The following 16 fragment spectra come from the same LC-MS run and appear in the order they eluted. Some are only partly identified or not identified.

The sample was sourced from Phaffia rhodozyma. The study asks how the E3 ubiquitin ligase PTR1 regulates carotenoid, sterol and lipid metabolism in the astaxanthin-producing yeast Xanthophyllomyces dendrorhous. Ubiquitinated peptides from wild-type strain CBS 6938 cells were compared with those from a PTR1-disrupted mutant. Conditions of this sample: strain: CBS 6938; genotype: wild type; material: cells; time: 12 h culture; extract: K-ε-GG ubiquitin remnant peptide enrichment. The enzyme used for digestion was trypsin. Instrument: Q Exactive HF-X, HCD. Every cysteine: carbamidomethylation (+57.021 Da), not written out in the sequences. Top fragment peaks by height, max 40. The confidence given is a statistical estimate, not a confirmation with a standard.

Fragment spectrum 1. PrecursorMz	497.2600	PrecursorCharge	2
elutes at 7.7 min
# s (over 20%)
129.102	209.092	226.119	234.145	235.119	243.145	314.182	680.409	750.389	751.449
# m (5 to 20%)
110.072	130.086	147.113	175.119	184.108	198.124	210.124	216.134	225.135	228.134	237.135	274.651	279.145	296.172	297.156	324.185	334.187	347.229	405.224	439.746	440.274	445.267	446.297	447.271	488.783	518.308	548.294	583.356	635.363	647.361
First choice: DKDAK[GG]FR
Posterior probability: 85%
Also possible: other, probability 15%
Assigned peaks: 226.119 (b2-18), 750.389 (y5), 635.363 (y4), 216.134 (a2), 439.746 (y6^2+), 175.119 (y1)
Probable co-eluting peptide: NKAPHVISK [z=2] - 147.113 (y1), 234.145 (y2), 243.145 (b2), 314.182 (b3), 347.229 (y3), 446.297 (y4), 548.294 (b5), 583.356 (y5), 647.361 (b6), 680.409 (y6), 751.449 (y7)

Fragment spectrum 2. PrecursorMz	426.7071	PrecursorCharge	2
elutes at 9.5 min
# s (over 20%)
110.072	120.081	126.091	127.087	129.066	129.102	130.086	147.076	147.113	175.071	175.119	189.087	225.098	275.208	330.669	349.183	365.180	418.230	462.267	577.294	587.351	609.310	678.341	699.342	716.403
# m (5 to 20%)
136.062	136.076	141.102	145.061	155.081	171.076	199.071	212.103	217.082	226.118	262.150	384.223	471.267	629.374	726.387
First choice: SSTDLSSR
Posterior probability: 98%
Also possible: none close
Assigned peaks: 462.267 (y4), 577.294 (y5), 678.341 (y6), 175.119 (y1), 349.183 (y3), 147.076 (a2), 175.071 (b2), 330.669 (y6-18^2+), 262.150 (y2)

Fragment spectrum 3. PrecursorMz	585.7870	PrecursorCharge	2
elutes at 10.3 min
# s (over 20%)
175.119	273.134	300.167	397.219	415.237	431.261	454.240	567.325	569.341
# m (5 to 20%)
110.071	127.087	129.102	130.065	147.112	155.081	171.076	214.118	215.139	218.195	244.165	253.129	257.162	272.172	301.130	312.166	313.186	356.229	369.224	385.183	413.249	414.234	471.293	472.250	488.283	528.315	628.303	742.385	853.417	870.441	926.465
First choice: NWQAQHGTTK
Posterior probability: 75%
Also possible: other, probability 25%
Assigned peaks: 273.134 (a2), 129.102 (y1-18), 742.385 (y7), 110.071 (immonium H), 870.441 (y8), 853.417 (y8-17), 301.130 (b2), 147.112 (y1)

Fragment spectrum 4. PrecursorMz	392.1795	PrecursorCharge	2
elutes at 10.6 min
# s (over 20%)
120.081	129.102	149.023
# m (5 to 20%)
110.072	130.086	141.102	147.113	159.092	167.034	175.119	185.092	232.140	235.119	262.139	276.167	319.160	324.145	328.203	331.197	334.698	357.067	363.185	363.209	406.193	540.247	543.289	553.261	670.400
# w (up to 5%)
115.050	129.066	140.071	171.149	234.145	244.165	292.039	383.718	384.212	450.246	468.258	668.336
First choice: ETFSGDK
Posterior probability: 95%
Also possible: none close
Assigned peaks: 129.102 (y1-18), 120.081 (immonium F), 147.113 (y1), 406.193 (y4), 130.086 (y1-17), 319.160 (y3), 262.139 (y2), 553.261 (y5)

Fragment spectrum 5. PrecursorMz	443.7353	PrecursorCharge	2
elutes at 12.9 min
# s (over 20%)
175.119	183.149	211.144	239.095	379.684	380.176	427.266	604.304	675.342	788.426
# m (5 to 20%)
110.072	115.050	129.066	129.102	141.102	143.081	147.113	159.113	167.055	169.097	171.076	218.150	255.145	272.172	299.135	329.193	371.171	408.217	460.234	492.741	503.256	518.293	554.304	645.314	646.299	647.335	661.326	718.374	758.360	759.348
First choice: APAGLDQSK
Posterior probability: 80%
Also possible: other, probability 20%
Assigned peaks: 129.102 (y1-18), 147.113 (y1), 141.102 (a2), 408.217 (y8^2+), 169.097 (b2), 718.374 (y7), 647.335 (y6)
Probable co-eluting peptide: PIATSSGPR [z=2] - 175.119 (y1), 211.144 (b2), 272.172 (y2), 329.193 (y3), 503.256 (y5), 604.304 (y6), 675.342 (y7), 788.426 (y8)

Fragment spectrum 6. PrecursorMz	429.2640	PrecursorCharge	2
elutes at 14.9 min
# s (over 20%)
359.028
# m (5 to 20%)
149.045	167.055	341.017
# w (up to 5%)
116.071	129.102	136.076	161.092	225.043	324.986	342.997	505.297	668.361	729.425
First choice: KAIEQLR
Posterior probability: 60%
Also possible: other, probability 40%
Assigned peaks: 729.425 (y6)

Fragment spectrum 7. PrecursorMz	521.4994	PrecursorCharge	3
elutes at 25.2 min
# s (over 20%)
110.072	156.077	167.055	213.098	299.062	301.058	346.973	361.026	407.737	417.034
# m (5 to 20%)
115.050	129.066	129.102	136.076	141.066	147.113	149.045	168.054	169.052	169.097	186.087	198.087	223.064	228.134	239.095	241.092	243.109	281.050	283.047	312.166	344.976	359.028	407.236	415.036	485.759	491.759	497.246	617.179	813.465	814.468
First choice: not identified

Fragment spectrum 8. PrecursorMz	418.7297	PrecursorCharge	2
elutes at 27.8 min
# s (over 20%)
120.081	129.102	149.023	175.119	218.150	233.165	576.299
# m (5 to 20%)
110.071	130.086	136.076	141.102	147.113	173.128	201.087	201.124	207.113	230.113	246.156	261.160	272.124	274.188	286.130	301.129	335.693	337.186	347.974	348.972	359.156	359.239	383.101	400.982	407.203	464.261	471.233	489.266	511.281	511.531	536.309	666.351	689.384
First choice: FLSAAEAK
Posterior probability: 90%
Also possible: none close
Assigned peaks: 120.081 (immonium F), 233.165 (a2), 576.299 (y6), 218.150 (y2), 129.102 (y1-18), 261.160 (b2), 147.113 (y1), 689.384 (y7), 130.086 (y1-17), 230.113 (internal-SAA), 359.156 (internal-SAAE), 489.266 (y5), 272.124 (internal-AAE), 201.124 (y2-17), 201.087 (internal-AE)

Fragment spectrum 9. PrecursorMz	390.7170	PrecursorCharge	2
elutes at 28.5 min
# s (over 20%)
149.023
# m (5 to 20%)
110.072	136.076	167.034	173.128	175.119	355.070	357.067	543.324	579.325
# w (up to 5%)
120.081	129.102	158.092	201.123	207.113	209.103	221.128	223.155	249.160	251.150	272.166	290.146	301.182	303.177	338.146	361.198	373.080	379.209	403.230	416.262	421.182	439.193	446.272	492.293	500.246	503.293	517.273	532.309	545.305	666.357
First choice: TFASLNK
Posterior probability: 45%
Also possible: other, probability 55%
Assigned peaks: 221.128 (a2), 129.102 (y1-18), 120.081 (immonium F), 532.309 (y5)

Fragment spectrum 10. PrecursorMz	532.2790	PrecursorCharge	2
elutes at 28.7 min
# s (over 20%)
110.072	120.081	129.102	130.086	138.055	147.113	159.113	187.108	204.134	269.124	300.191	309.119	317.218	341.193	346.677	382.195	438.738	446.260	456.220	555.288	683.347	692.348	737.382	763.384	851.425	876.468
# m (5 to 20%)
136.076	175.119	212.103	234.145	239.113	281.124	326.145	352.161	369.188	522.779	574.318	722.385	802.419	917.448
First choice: RPDSINFSK
Posterior probability: 90%
Also possible: none close
Assigned peaks: 147.113 (y1), 129.102 (y1-18), 341.193 (a3), 456.220 (b4), 683.347 (b6), 130.086 (y1-17), 120.081 (immonium F), 234.145 (y2), 352.161 (b3-17), 369.188 (b3), 917.448 (b8)
Probable co-eluting peptide: GGPNYQEGLK [z=2] - 212.103 (b3), 317.218 (y3), 326.145 (b4), 446.260 (y4), 574.318 (y5), 737.382 (y6), 851.425 (y7)

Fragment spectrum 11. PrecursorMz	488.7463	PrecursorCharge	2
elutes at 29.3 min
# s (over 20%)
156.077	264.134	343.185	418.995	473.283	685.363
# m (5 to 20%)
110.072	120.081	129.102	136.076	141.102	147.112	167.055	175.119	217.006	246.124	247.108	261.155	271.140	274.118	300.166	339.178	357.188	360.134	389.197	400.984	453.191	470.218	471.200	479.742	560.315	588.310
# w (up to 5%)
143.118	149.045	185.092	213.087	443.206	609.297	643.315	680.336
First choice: QYPDGGIAR
Posterior probability: 85%
Also possible: other, probability 15%
Assigned peaks: 685.363 (y7), 343.185 (y7^2+), 473.283 (y5), 264.134 (a2), 175.119 (y1), 588.310 (y6), 136.076 (immonium Y), 274.118 (b2-18), 479.742 (p-18^2+)

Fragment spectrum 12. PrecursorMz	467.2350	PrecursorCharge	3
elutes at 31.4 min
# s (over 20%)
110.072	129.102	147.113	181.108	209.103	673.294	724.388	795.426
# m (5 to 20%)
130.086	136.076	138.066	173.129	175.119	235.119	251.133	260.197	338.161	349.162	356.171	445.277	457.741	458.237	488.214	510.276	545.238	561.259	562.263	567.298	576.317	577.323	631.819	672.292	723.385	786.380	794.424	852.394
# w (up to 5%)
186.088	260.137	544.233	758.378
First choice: HENPMYRPSLR
Posterior probability: 75%
Also possible: other, probability 25%
Assigned peaks: 110.072 (immonium H), 631.819 (y10^2+), 567.298 (y9^2+), 175.119 (y1), 510.276 (y8^2+), 136.076 (immonium Y)
Probable co-eluting peptide: HAFMGQLK [z=2] - 147.113 (y1), 209.103 (b2), 260.197 (y2), 356.171 (b3), 445.277 (y4), 544.233 (b5), 576.317 (y5), 672.292 (b6), 723.385 (y6), 794.424 (y7)

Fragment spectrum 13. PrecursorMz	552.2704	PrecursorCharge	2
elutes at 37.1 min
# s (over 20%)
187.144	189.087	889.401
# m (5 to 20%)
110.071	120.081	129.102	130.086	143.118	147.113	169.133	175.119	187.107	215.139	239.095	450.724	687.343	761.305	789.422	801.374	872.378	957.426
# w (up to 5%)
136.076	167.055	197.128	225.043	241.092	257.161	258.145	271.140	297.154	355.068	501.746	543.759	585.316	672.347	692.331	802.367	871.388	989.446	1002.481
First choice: TLQDQLDDR
Posterior probability: 35%
Also possible: other, probability 65%
Assigned peaks: 187.144 (a2), 889.401 (y7), 215.139 (b2), 175.119 (y1), 872.378 (y7-17), 1002.481 (y8), 197.128 (b2-18), 871.388 (y7-18), 501.746 (y8^2+), 543.759 (p-17^2+)

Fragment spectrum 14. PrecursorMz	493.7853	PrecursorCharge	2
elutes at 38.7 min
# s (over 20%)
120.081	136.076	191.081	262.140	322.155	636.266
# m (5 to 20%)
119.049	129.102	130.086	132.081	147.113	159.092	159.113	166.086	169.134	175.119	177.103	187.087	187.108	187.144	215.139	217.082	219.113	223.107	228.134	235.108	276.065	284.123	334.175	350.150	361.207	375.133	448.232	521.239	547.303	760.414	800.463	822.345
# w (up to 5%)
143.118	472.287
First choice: SVASGLPVTR
Posterior probability: 50%
Also possible: other, probability 50%
Assigned peaks: 159.113 (a2), 187.108 (b2), 175.119 (y1), 800.463 (y8), 472.287 (y4)
Probable co-eluting peptide: YWDCVDK [z=2] - 147.113 (y1), 262.140 (y2), 350.150 (b2), 361.207 (y3), 521.239 (y4), 636.266 (y5), 822.345 (y6)

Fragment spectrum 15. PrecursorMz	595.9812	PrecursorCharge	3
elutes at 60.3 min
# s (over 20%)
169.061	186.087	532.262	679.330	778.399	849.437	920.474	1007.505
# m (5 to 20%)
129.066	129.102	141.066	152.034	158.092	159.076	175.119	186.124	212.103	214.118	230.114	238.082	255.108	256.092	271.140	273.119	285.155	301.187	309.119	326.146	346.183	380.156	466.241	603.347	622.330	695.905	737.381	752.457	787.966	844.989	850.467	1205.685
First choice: ADPSPNK[GG]INLGVGAYR
Posterior probability: 60%
Also possible: other, probability 40%
Assigned peaks: 849.437 (y15-17^2+), 169.061 (b2-18), 622.330 (y6), 466.241 (y4), 159.076 (a2), 158.092 (y1-17), 175.119 (y1)
Probable co-eluting peptide: GQSAAVFWNGR [z=2] - 186.087 (b2), 273.119 (b3), 346.183 (y3), 532.262 (y4), 679.330 (y5), 778.399 (y6), 920.474 (y8), 1007.505 (y9)

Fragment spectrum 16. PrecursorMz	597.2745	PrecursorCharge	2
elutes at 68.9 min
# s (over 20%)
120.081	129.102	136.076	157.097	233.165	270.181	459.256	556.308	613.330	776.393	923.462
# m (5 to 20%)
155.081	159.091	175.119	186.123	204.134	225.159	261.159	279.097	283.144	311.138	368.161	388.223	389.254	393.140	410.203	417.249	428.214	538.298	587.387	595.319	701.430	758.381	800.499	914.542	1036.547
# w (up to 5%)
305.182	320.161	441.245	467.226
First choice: TGWVQWCEK
Posterior probability: 60%
Also possible: other, probability 40%
Assigned peaks: 129.102 (y1-18), 159.091 (immonium W)